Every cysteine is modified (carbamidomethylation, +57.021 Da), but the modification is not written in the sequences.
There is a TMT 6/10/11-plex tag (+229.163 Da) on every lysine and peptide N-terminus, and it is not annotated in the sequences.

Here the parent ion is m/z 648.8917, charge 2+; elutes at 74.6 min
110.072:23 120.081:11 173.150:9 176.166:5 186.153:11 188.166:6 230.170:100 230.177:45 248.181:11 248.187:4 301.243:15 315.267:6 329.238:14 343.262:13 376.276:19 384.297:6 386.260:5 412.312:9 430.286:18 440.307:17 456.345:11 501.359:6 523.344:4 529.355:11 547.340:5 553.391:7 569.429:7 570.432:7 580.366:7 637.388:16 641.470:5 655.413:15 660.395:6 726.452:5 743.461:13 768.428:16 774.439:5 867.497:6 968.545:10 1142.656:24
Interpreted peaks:
y1: 376.28
y2: 523.34
y3: 580.37
y4: 637.39
y5: 768.43
y6: 867.50
y7: 968.55
b1: 329.24
b2: 430.29
b3: 529.36
b4: 660.40
b6: 774.44
a1: 301.24
a3: 501.36
immonium F: 120.08
cleaved tag: 230.17
Matches:
  VTVMGGFK, 0.99
PTMs: only the fixed ones
Calculated mass: 1295.7677 Da
Explained intensity: 49%
Cleavages seen: 7 of 7
Protein: Glycoprotein hormones alpha chain (CGA, P01215)
Position in protein: 92-99

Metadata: In terms of species, the sample is from Homo sapiens. Protease used: trypsin. MS/MS on Q Exactive HF, fragmentation by HCD.